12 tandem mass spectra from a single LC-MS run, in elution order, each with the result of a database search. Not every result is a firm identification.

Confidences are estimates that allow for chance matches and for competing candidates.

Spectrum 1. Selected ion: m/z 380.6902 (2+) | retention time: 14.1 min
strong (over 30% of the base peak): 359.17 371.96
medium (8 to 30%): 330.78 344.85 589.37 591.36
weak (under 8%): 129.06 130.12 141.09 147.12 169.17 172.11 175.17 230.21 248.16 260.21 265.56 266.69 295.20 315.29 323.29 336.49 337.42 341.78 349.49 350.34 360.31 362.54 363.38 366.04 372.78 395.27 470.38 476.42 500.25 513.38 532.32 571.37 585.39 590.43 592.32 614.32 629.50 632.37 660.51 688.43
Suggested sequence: (+43.01)-GAGHFTK [probable, 85%]
Interpreted peaks:
- y1-H2O, 129.06
- y1, 147.12
- y2, 248.16
- y5^2, 295.20
- y6^2, 330.78
- prec-H2O^2, 371.96
- y3, 395.27
- b5, 513.38
- y4, 532.32
- y5-H2O, 571.37
- y5, 589.37
- y5 iso1, 590.43
- b6, 614.32

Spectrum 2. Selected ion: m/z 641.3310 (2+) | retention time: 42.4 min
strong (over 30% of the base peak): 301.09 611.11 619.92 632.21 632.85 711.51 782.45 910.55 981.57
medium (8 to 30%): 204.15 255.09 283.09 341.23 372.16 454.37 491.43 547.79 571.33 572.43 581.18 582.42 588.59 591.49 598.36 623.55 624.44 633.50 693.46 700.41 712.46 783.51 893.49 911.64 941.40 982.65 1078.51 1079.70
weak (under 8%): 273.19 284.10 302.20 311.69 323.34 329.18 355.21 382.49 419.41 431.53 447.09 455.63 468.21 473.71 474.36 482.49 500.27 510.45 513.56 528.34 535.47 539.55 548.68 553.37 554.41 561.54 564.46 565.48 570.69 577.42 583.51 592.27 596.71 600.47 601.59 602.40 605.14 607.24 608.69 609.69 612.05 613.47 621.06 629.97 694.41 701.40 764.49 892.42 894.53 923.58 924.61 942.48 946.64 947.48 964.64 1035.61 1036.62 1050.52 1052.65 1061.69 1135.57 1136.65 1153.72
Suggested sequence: (+43.01)-GSIAQAEQLHGK [probable, 85%]
Interpreted peaks:
- y2, 204.15
- a3, 273.19
- b3-H2O, 283.09
- b3, 301.09
- y3, 341.23
- b4, 372.16
- y4, 454.37
- y9^2, 491.43
- b5, 500.27
- y10^2, 547.79
- b6-H2O, 553.37
- y5-H2O, 564.46
- b6, 571.33
- b6 iso1, 572.43
- y5, 582.42
- y5 iso1, 583.51
- y11^2, 591.49
- prec-H2O^2, 632.21
- y6-H2O, 693.46
- b7, 700.41
- b7 iso1, 701.40
- y6, 711.51
- y6 iso1, 712.46
- y7-H2O, 764.49
- y7, 782.45
- y7 iso1, 783.51
- y8-H2O, 892.42
- y8-NH3, 893.49
- y8-NH3 iso1, 894.53
- y8, 910.55
- y8 iso1, 911.64
- b9-H2O, 923.58
- b9, 941.40
- b9 iso1, 942.48
- y9, 981.57
- y9 iso1, 982.65
- b10, 1078.51
- b10 iso1, 1079.70
- b11, 1135.57

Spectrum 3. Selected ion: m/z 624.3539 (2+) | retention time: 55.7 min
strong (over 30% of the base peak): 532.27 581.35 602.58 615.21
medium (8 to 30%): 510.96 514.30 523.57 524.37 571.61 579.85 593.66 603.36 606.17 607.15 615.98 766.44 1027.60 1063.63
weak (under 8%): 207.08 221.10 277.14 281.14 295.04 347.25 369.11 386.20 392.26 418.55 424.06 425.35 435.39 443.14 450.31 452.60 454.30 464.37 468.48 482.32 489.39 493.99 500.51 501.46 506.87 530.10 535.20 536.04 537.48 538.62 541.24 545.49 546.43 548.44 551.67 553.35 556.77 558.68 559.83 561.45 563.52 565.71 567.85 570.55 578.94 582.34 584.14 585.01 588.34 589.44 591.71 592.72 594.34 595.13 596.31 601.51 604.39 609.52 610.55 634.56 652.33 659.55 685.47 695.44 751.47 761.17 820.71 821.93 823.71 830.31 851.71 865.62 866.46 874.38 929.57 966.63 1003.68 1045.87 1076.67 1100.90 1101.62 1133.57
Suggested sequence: IAPTVAVK(+43.01)YDK [probable, 85%]
Interpreted peaks:
- y3, 425.35
- b5-H2O, 464.37
- b5, 482.32
- y9-H2O^2, 523.57
- y9^2, 532.27
- b6, 553.35
- y4, 596.31
- prec-H2O^2, 615.21
- b7, 652.33
- y5, 695.44
- y6, 766.44
- y7, 865.62
- y8, 966.63
- y9, 1063.63
- b10, 1101.62

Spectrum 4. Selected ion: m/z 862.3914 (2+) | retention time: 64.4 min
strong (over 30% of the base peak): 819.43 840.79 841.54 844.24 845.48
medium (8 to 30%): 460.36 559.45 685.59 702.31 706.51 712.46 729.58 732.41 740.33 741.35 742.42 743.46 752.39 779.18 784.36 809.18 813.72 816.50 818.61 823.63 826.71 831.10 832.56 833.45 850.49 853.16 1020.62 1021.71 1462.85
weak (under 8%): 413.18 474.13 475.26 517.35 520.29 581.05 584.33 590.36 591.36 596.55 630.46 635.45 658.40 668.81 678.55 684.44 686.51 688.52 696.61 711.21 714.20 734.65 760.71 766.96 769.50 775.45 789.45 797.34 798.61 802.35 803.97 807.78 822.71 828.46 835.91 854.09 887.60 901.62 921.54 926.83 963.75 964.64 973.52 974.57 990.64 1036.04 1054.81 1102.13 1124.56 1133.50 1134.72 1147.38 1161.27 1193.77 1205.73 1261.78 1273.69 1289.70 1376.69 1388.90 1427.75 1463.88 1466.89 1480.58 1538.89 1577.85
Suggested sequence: (+43.01)-NM(+15.99)SNGDVMKEVRVEG [uncertain, 60%]; else NM(+15.99)SNGDVMK(+43.01)EVRVEG [outside chance, 10%]
Too few site-determining ions to place the modification firmly.
Interpreted peaks, assuming the first:
- y4, 460.36
- y5, 559.45
- y6, 688.52
- y14^2, 784.36
- y7-H2O, 798.61
- y7, 816.50

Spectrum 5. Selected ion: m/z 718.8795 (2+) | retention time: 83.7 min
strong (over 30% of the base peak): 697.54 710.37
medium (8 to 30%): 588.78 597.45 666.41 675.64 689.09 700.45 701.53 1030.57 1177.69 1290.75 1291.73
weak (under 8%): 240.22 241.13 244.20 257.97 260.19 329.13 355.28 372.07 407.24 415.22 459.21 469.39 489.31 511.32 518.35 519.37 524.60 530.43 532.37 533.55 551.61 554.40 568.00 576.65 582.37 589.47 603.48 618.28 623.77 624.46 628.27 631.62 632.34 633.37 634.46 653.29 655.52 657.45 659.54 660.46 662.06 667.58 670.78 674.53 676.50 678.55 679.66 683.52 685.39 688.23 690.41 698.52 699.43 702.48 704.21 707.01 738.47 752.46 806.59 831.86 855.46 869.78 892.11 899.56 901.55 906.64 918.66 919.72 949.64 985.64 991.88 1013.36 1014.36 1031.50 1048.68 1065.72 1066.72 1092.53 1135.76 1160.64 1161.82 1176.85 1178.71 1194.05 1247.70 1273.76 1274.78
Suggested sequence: (+43.01)-AEQPIRYEFIK [probable, 85%]
Interpreted peaks:
- y2, 260.19
- b3, 372.07
- y3, 407.24
- y8^2, 533.55
- b5, 582.37
- y9^2, 597.45
- y10^2, 662.06
- y5, 699.43
- prec-H2O^2, 710.37
- b6, 738.47
- b7, 901.55
- b8, 1030.57
- b8 iso1, 1031.50
- y8-NH3, 1048.68
- y8, 1065.72
- y8 iso1, 1066.72
- b9-NH3, 1160.64
- y9-NH3, 1176.85
- b9, 1177.69
- b9 iso1, 1178.71
- b10-NH3, 1273.76
- b10-NH3 iso1, 1274.78
- b10, 1290.75
- b10 iso1, 1291.73

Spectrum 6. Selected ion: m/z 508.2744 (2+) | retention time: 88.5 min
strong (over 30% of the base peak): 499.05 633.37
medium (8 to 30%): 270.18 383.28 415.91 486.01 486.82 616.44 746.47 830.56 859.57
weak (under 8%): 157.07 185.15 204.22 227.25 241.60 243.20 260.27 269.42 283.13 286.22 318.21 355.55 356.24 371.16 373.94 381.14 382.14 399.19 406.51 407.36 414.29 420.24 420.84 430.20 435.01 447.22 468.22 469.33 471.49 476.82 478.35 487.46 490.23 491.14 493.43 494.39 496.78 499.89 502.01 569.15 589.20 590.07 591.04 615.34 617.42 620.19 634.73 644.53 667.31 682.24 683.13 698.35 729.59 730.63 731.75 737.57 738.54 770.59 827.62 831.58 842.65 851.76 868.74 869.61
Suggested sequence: (+43.01)-LLIEGENGK [probable, 90%]
Interpreted peaks:
- b1, 157.07
- b2, 270.18
- y3, 318.21
- b3, 383.28
- y4, 447.22
- prec-H2O^2, 499.05
- y6-H2O, 615.34
- y6, 633.37
- y7, 746.47
- y8, 859.57

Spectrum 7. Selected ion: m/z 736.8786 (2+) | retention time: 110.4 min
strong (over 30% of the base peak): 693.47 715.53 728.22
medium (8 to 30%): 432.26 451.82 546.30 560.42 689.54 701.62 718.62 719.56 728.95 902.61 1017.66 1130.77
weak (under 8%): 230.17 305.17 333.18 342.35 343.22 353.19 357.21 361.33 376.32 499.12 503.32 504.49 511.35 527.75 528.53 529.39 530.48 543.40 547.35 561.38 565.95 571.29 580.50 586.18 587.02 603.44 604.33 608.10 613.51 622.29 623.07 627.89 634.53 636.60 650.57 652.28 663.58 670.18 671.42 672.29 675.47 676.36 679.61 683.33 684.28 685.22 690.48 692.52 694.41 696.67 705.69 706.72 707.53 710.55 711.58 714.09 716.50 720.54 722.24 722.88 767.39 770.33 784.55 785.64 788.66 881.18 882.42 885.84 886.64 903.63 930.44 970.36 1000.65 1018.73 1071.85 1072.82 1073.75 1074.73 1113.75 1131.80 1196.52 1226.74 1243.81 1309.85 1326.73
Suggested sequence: (+43.01)-WILDNVEGAREK [probable, 90%]
Interpreted peaks:
- b1, 230.17
- b2, 343.22
- y3, 432.26
- y8^2, 451.82
- y4, 503.32
- y4 iso1, 504.49
- y5, 560.42
- y5 iso1, 561.38
- y10^2, 565.95
- y6, 689.54
- y6 iso1, 690.48
- prec-H2O^2, 728.22
- b6, 784.55
- y7, 788.66
- y8, 902.61
- y8 iso1, 903.63
- y9, 1017.66
- y9 iso1, 1018.73
- y10-NH3, 1113.75
- y10, 1130.77
- y10 iso1, 1131.80
- y11-NH3, 1226.74
- y11, 1243.81
- b11, 1326.73

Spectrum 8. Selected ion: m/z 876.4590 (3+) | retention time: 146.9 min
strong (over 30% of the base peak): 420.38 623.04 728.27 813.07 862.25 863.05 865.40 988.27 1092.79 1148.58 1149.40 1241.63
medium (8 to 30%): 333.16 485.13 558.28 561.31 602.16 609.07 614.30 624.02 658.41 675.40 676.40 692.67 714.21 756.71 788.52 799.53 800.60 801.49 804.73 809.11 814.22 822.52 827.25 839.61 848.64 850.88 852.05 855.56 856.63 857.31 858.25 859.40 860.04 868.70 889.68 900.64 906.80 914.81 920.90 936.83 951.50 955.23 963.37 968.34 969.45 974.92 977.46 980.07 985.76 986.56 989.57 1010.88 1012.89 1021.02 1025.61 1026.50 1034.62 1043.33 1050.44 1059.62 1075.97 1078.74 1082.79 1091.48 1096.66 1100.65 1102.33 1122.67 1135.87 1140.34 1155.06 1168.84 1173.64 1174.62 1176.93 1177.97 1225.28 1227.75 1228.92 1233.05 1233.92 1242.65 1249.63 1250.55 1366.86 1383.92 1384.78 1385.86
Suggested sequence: (+43.01)-IARAIRDEFEPIGLNTLNNNGEK [favoured, 75%]
Interpreted peaks:
- y3, 333.16
- b7^2, 420.38
- y5, 561.31
- b10^2, 623.04
- y6, 675.40
- y13^2, 692.67
- b12^2, 728.27
- b13^2 or y14^2, 756.71
- y7, 788.52
- b14^2, 813.07
- b7, 839.61
- b8-NH3, 951.50
- y20^2, 1122.67
- b20^2, 1148.58
- y11, 1173.64
- b21^2, 1176.93
- b22^2, 1241.63

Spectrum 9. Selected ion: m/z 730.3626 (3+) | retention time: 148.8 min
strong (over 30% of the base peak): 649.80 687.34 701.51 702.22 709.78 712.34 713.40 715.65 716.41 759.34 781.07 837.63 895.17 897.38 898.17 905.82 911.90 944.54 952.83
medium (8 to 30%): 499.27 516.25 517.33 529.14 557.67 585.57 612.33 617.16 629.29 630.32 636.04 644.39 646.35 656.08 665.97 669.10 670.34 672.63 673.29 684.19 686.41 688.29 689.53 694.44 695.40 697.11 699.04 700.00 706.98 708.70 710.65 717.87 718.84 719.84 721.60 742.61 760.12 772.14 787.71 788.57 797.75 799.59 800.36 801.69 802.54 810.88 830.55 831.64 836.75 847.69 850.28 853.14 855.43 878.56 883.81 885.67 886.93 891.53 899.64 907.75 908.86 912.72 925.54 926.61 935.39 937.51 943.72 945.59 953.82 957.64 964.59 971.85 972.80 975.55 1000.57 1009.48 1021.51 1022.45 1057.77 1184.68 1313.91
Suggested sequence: (+43.01)-GANDDITPAYALNALEQIEK [favoured, 80%]
Interpreted peaks:
- b5, 516.25
- y4, 517.33
- b6, 629.29
- b6 iso1, 630.32
- y5, 646.35
- b7-H2O, 712.34
- b14^2, 715.65
- y6, 759.34
- y14^2, 781.07
- y7, 830.55
- y7 iso1, 831.64
- y15^2, 837.63
- y16^2, 895.17
- y8, 944.54
- y8 iso1, 945.59
- y17^2, 952.83
- b18^2, 957.64
- y18^2, 1009.48

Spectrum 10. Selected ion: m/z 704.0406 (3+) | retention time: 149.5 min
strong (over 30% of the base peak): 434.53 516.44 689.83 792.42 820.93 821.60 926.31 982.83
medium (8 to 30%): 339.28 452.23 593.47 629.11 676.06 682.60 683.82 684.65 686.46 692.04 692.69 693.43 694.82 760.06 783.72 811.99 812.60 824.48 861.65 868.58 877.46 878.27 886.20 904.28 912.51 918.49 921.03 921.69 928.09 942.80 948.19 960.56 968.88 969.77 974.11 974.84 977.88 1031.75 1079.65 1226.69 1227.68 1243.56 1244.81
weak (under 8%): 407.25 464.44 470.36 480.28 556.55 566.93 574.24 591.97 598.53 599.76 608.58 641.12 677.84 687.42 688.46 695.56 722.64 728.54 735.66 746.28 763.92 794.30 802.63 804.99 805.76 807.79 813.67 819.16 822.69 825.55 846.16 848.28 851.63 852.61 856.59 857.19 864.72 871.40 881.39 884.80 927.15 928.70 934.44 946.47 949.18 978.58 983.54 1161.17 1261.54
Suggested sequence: (+43.01)-IVTIGGGSSYTPELVEGFIK [favoured, 70%]
Interpreted peaks:
- b3-H2O, 339.28
- y3, 407.25
- y4, 464.44
- b4, 470.36
- y9^2, 516.44
- y10^2, 566.93
- y5, 593.47
- y12^2, 692.04
- b8, 728.54
- y13^2, 735.66
- y15^2, 792.42
- y16^2, 820.93
- y17^2, 877.46
- b18^2, 926.31
- y18^2, 928.09
- b10-H2O, 960.56
- y19^2, 977.88
- b10, 978.58
- b19^2, 982.83
- y9, 1031.75
- b11, 1079.65

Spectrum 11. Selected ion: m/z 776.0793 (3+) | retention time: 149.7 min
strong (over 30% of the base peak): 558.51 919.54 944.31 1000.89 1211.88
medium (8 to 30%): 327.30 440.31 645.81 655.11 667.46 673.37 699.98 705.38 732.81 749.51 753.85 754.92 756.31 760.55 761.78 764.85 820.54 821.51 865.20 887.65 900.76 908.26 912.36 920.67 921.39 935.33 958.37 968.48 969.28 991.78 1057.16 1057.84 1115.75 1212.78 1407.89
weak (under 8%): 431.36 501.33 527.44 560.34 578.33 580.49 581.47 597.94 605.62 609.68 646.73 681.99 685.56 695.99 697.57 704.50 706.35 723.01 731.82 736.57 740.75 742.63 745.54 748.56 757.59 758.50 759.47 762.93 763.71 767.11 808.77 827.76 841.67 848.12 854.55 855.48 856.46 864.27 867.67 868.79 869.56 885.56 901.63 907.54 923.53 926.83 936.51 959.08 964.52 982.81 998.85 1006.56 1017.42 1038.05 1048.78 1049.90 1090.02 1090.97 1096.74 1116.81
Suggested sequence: (+43.01)-GLLISAIRDNDPVVFLEHM(+15.99)K [probable, 85%]
Interpreted peaks:
- b3, 327.30
- y3, 431.36
- b4, 440.31
- b5, 527.44
- y9^2, 558.51
- y4, 560.34
- b6-H2O, 580.49
- b12^2, 655.11
- y17^3, 667.46
- y5, 673.37
- b13^2, 704.50
- y18^3, 705.38
- b14^2, 753.85
- y6, 820.54
- y6 iso1, 821.51
- b15^2, 827.76
- y14^2, 865.20
- b8, 867.67
- y15^2, 900.76
- y7, 919.54
- y7 iso1, 920.67
- y16^2, 944.31
- b9, 982.81
- y17-H2O^2, 991.78
- y17^2, 1000.89
- y18^2, 1057.16
- b10, 1096.74
- y9, 1115.75
- y9 iso1, 1116.81
- b11, 1211.88
- b11 iso1, 1212.78
- b13, 1407.89

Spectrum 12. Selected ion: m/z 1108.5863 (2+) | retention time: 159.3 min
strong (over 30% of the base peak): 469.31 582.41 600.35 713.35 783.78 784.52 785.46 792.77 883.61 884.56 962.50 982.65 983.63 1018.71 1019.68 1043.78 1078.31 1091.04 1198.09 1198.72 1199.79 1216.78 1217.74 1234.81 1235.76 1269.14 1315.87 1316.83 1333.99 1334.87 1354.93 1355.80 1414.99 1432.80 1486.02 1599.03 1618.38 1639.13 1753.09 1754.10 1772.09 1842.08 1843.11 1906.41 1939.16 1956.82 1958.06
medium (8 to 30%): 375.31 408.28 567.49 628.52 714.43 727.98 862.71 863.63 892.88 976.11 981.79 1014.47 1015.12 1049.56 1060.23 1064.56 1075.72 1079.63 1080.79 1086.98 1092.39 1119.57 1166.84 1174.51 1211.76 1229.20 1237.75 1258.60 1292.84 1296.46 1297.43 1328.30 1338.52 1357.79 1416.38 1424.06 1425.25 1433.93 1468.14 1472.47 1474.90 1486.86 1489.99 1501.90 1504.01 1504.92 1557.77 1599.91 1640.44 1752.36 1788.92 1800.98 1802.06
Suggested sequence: (+43.01)-LNDTLIAVVDTGVDSTLADLK [probable, 90%]
Interpreted peaks:
- y3, 375.31
- b4-H2O, 469.31
- b5-H2O, 582.41
- b5, 600.35
- b6, 713.35
- b6 iso1, 714.43
- b7, 784.52
- b8, 883.61
- b8 iso1, 884.56
- b9, 982.65
- b9 iso1, 983.63
- y10, 1018.71
- y10 iso1, 1019.68
- b10-H2O, 1079.63
- y11, 1119.57
- b11, 1198.72
- b11 iso1, 1199.79
- y12, 1234.81
- b12-H2O, 1237.75
- b13, 1354.93
- b13 iso1, 1355.80
- y14, 1432.80
- y14 iso1, 1433.93
- y15, 1504.01
- b18, 1842.08
- b18 iso1, 1843.11

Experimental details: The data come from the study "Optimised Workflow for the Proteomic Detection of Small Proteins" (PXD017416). This one is from Bacillus subtilis subsp. subtilis str. 168. Sample conditions: strain: 168 trp+; material: cells; extract: Lys-C digest; method: LTQ Orbitrap Elite, CID. Dissociation method: CID. Fragments were measured at unit resolution, so match them within 0.5 m/z.